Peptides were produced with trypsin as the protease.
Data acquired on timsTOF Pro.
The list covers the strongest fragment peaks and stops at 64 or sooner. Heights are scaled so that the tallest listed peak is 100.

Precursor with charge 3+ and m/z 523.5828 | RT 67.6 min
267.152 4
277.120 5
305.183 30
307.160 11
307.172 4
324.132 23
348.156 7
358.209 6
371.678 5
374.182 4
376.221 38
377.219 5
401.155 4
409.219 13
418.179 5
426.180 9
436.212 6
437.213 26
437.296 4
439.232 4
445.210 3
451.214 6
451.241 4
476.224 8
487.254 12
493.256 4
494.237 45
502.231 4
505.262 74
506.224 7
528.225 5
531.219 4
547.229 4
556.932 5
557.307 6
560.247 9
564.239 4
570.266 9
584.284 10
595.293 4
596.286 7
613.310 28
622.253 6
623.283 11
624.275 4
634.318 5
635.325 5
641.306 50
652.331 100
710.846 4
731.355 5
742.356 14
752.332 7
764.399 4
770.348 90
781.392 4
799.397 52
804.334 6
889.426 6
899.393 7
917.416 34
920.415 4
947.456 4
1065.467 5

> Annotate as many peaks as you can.
305.183 = y3 | 376.221 = y4 | 505.262 = y5 | 652.331 = y6 | 799.397 = y7 | 324.132 = b3 | 437.213 = b4 | 494.237 = b5 | 641.306 = b6 | 770.348 = b7 | 917.416 = b8 | 358.209 = y4-H2O | 487.254 = y5-H2O | 634.318 = y6-H2O | 781.392 = y7-H2O | 476.224 = b5-H2O | 752.332 = b7-H2O | 409.219 = a4 | 613.310 = a6 | 742.356 = a7 | 889.426 = a8 | 277.120 = int. FE | 348.156 = int. FEA

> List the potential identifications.
ADHLGFEFFEASAK (99%)

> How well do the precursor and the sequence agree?
The computed m/z is 523.5842; the error is therefore -2.6 ppm.

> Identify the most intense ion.
The peak at m/z 652.331 belongs to y6, i.e. the last 6 residues (FEASAK), charge 1+.

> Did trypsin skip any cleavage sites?
Missed cleavages: none.

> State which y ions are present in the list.
y3, y4, y5, y6 and y7.